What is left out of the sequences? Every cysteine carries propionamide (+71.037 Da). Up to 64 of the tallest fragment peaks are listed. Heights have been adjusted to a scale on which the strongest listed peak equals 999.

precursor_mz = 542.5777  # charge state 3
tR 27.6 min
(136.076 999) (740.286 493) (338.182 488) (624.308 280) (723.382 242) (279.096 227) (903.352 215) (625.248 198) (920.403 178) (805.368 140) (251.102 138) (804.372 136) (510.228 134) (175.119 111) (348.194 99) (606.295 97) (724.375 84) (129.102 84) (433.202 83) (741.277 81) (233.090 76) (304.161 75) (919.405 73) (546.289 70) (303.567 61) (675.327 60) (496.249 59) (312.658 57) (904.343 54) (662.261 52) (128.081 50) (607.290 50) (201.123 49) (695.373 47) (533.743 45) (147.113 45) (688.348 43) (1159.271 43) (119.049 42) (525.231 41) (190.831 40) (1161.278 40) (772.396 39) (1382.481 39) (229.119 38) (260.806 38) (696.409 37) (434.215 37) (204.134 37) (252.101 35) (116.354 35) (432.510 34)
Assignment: VTHTGQVYDDGDYR (confident, 99%)
Modified residues: none; Molecular formula: C69H100N20O26; Share of listed intensity explained: 57%; Bonds covered: 9 of 13; Protein match: NADH dehydrogenase [ubiquinone] iron-sulfur protein 6, mitochondrial (NDUFS6, P23934); Protein positions: 39-52; Protein's organism: Bos taurus; Measured neutral mass: 1624.711 Da
Fragment annotation:
(136.076 999)(imm Y) (740.286 493)(y6+) (338.182 488)(b3+) (624.308 280)(b6+) (723.382 242)(b7+) (279.096 227)(unknown) (903.352 215)(y7+) (625.248 198)(y5+) (920.403 178)(unknown) (805.368 140)(unknown) (251.102 138)(unknown) (804.372 136)(unknown) (510.228 134)(y4+) (175.119 111)(y1+) (348.194 99)(unknown) (606.295 97)(b6-H2O+) (724.375 84)(unknown) (129.102 84)(unknown) (433.202 83)(unknown) (741.277 81)(unknown) (233.090 76)(unknown) (304.161 75)(unknown) (919.405 73)(unknown) (546.289 70)(unknown) (303.567 61)(unknown) (675.327 60)(unknown) (496.249 59)(b5+) (312.658 57)(b6++) (904.343 54)(unknown) (662.261 52)(unknown) (128.081 50)(unknown) (607.290 50)(b6-NH3+) (201.123 49)(b2+) (695.373 47)(unknown) (533.743 45)(unknown) (147.113 45)(unknown) (688.348 43)(unknown) (1159.271 43)(unknown) (119.049 42)(unknown) (525.231 41)(unknown) (190.831 40)(unknown) (1161.278 40)(unknown) (772.396 39)(unknown) (1382.481 39)(unknown) (229.119 38)(unknown) (260.806 38)(unknown) (696.409 37)(unknown) (434.215 37)(unknown) (204.134 37)(unknown) (252.101 35)(unknown) (116.354 35)(unknown) (432.510 34)(unknown)
Apparently also in the isolation window: YDEELEER (2+, m/z 541.73): b2+ (279.10), y2+ (304.16), y3+ (433.20), y4+ (546.29), y5+ (675.33), y6+ (804.37)

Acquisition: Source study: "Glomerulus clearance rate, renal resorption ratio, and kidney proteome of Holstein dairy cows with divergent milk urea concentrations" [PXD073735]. organism=Bos taurus. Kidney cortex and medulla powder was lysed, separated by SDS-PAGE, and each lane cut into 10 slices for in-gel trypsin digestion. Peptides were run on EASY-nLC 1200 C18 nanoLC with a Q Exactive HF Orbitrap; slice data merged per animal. Experimental condition: strain: German Holstein; material: kidney cortex and medulla; medium: total mixed ration, 15% crude protein. For digestion, trypsin was used. Acquired on Q Exactive HF.